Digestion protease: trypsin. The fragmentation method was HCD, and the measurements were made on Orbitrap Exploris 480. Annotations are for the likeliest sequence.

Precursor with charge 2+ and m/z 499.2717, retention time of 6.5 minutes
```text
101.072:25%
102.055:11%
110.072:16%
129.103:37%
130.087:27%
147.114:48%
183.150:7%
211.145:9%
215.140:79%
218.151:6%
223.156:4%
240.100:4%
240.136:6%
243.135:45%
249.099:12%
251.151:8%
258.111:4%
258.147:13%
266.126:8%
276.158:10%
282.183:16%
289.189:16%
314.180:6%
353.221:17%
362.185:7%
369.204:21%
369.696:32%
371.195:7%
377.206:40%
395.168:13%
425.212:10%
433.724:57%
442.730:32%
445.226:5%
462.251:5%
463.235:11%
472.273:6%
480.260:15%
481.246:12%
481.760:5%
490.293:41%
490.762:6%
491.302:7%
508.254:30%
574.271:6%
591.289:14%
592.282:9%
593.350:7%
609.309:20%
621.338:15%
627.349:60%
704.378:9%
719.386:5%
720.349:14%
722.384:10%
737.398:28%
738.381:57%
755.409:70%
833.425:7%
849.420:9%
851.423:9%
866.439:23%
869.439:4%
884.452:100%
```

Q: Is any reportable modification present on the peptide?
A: Nope.

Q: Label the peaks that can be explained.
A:
y1	147.114
y2	276.158
y3	377.206
y4	490.293
y5	627.349
y5^2	314.180
y6	755.409
y7	884.452
y7^2	442.730
b2	243.135
b3	371.195
b4	508.254
b5	621.338
b6	722.384
b7	851.423
y1-H2O	129.103
y1-NH3	130.087
y2-H2O	258.147
y4-H2O	472.273
y6-H2O	737.398
y6-NH3	738.381
y6-H2O^2	369.204
y6-NH3^2	369.696
y7-H2O	866.439
y7-H2O^2	433.724
b6-H2O	704.378
b7-H2O	833.425
a2	215.140
a4	480.260
parent-NH3^2	490.762
int(HL-CO)	223.156
int(EQ-H2O)	240.100
int(HL)	251.151
int(EQ)	258.111
int(QH)	266.126
int(EQH)	395.168
int(HLTE)	481.246
imm(Q)	101.072
imm(E)	102.055
imm(H)	110.072

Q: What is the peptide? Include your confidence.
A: IEQHLTEK, probability 99%

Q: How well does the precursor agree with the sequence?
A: Calculated m/z: 499.2693; error: +4.8 ppm.